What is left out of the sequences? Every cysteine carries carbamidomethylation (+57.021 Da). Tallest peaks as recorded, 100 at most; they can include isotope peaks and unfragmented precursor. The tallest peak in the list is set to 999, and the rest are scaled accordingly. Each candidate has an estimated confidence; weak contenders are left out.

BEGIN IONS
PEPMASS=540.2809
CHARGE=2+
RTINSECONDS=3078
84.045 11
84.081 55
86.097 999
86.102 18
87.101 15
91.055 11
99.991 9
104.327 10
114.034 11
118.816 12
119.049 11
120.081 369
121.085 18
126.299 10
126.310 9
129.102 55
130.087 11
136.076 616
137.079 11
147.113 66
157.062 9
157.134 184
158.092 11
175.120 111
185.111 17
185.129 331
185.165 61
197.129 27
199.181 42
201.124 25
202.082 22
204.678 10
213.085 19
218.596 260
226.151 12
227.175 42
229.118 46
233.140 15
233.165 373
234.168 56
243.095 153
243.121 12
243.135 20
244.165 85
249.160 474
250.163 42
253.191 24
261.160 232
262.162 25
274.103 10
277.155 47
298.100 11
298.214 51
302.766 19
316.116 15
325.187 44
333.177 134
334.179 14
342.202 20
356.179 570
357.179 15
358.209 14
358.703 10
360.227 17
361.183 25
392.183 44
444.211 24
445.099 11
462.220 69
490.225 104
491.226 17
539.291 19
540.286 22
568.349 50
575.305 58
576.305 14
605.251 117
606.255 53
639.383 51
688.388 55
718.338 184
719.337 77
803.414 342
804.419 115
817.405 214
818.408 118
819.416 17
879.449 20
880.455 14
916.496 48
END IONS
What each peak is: 147.113 is y1 +K; 333.177 is y3 +GE; 462.220 is y4 +E; 575.305 is y5 +L; 688.388 is y6 +L; 803.414 is y7 +D; 916.496 is y8 +I; 277.155 is b2 +YI; 392.183 is b3 +D; 129.102 is y1-H2O; 130.087 is y1-NH3; 444.211 is y4-H2O; 249.160 is a2; 540.286 is p 2+; 199.181 is int LL-CO; 201.124 is int ID-CO; 227.175 is int LL; 229.118 is int ID; 243.135 is int LE; 316.116 is int EGE; 342.202 is int IDL; 84.045 is immonium E-H2O; 84.081 is immonium K-NH3; 86.097 is immonium L/I; 136.076 is immonium Y; 87.101 is immonium L/I 13C; 137.079 is immonium Y 13C; 250.163 is a2 13C; 334.179 is y3 13C; 576.305 is y5 13C; 804.419 is y7 13C
First choice: YIDLLEGEK
How sure: 90%
Formula: C49H78N10O17
Calculated monoisotopic mass: 1078.5546 Da
Precursor error: -6.8 ppm
Explained intensity: 45%
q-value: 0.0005
Taxon: Drosophila melanogaster

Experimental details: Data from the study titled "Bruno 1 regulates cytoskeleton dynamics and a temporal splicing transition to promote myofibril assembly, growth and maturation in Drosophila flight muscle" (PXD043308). Taxon: Drosophila melanogaster. Sample details: material: flight muscle. Digestion protease: trypsin. For these measurements the instrument was Q Exactive HF and fragmentation was done by HCD.